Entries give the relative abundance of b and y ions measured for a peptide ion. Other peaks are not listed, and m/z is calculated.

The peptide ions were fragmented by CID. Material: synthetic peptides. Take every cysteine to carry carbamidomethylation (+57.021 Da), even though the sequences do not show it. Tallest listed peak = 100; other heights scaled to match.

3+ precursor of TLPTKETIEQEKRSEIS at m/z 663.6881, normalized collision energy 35
591.31 [6] <y5>, 724.86 [10] <y12^2>, 788.91 [6] <y13^2>, 839.44 [6] <y14^2>
887.96 [100] <y15^2>

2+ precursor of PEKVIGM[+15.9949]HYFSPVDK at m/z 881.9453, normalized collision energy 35
262.14 [7] <y2>, 355.20 [14] <b3>, 428.22 [2] <y7^2>, 454.27 [30] <b4>
458.26 [28] <y4>, 536.27 [2] <b9^2>, 545.29 [19] <y5>, 567.35 [14] <b5>
570.26 [5] <y9^2>, 598.77 [5] <y10^2>, 609.80 [19] <b10^2>, 624.37 [9] <b6>
653.32 [7] <b11^2>, 655.32 [5] <y11^2>, 692.36 [16] <y6>, 701.84 [5] <b12^2>
751.38 [14] <b13^2>, 768.90 [35] <y13^2>, 771.41 [9] <b7>, 808.89 [100] <b14^2>
833.42 [7] <y14^2>, 855.42 [28] <y7>, 992.48 [23] <y8>, 1071.53 [7] <b9>
1139.52 [7] <y9>, 1196.54 [40] <y10>, 1218.60 [16] <b10>, 1305.63 [23] <b11>
1309.62 [35] <y11>, 1408.69 [9] <y12>, 1501.75 [9] <b13>, 1616.78 [5] <b14>

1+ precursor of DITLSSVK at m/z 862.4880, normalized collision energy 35
246.18 [2] <y2>, 330.17 [33] <b3>, 333.21 [33] <y3>, 420.25 [88] <y4>
443.25 [40] <b4>, 530.28 [30] <b5>, 533.33 [48] <y5>, 617.31 [16] <b6>
634.38 [82] <y6>, 716.38 [16] <b7>, 747.46 [100] <y7>

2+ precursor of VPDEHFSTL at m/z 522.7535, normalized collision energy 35
197.13 [3] <b2>, 233.15 [7] <y2>, 302.66 [2] <y5^2>, 312.16 [1] <b3>
320.18 [2] <y3>, 363.17 [1] <b6^2>, 406.68 [3] <b7^2>, 441.20 [2] <b4>
457.21 [12] <b8^2>, 467.25 [4] <y4>, 473.22 [100] <y8^2>, 578.26 [8] <b5>
604.31 [2] <y5>, 725.33 [10] <b6>, 733.35 [1] <y6>, 812.36 [11] <b7>
848.38 [9] <y7>, 913.41 [5] <b8>, 945.43 [13] <y8>